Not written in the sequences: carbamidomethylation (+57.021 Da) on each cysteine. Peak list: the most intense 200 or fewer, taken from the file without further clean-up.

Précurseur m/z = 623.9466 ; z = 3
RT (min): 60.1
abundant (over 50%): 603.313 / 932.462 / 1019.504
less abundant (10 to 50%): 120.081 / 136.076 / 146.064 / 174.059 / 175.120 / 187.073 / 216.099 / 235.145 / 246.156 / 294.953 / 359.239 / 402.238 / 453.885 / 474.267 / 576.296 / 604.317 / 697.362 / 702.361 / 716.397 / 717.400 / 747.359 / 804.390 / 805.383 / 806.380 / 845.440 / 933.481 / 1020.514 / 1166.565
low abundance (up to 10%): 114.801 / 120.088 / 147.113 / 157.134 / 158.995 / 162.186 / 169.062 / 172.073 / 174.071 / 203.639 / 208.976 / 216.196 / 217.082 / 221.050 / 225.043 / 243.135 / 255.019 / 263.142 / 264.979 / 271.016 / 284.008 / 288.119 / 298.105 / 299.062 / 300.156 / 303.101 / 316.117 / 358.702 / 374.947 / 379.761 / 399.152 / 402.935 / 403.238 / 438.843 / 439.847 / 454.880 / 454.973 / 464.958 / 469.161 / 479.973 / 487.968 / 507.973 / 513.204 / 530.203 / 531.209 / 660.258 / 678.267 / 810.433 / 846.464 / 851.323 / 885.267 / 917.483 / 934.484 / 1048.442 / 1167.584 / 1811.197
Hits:
1. (+42.01)-MEGETNFSSEIEDLAR (secure)
PTMs: acetylation on the N-terminus; Elemental formula: C77H120N20O32S; Precursor error: +4.4 ppm; Bonds covered: 12 of 15; From protein: Mesoderm induction early response protein 1 (MIER1, Q8N108); Taxon: Homo sapiens
Identified fragments: F immonium at 120.081, a1 at 146.064, internal-EG-H2O at 169.062, b1 at 174.059, y1 at 175.120, internal-EG at 187.073, internal-TN at 216.099, internal-SE at 217.082, internal-EI at 243.135, y2 at 246.156, internal-GET at 288.119, internal-EGE-H2O at 298.105, internal-DLA at 300.156, b2 at 303.101, internal-EGE at 316.117, y6²⁺ at 358.702, y3 at 359.239, y4 at 474.267, y5 at 603.313, y5 iso1 at 604.317, y6 at 716.397, y6 iso1 at 717.400, y7 at 845.440, b7 at 851.323, y8 at 932.462, y9 at 1019.504, y9 iso1 at 1020.514, y10 at 1166.565

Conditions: Sample origin: Homo sapiens. Note that fragmentation was by HCD.